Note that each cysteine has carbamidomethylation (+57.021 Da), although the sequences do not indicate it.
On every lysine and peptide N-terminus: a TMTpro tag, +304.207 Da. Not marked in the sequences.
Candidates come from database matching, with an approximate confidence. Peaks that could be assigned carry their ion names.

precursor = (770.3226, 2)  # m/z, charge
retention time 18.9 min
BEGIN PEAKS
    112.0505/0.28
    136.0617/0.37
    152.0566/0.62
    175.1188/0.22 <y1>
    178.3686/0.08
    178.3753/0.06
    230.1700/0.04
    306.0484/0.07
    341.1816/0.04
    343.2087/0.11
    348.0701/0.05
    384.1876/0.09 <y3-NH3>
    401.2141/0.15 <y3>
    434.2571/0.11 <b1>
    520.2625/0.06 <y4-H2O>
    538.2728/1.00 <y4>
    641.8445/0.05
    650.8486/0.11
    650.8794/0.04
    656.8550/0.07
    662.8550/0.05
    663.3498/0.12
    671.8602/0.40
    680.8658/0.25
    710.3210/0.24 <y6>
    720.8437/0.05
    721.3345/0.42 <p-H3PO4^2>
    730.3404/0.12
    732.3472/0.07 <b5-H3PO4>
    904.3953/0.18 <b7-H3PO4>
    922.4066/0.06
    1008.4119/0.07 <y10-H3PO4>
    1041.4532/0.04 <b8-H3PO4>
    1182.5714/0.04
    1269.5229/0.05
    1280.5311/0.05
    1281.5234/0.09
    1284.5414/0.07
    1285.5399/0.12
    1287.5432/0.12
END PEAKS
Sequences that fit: {"EGGS(ph)DGDHPER": 0.99}
Monoisotopic mass: 1538.6323 Da; Mass error: -1.1 ppm; Share of listed intensity explained: 43%; Bond coverage: 5 of 10; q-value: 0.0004; Taxon: Mus musculus; Stretches of unproven order: G2-D5, G6-D7, P9-E10

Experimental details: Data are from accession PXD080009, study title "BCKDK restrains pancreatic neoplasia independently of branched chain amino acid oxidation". organism=Mus musculus. Digestion: trypsin. Acquired on Orbitrap Fusion Lumos with HCD.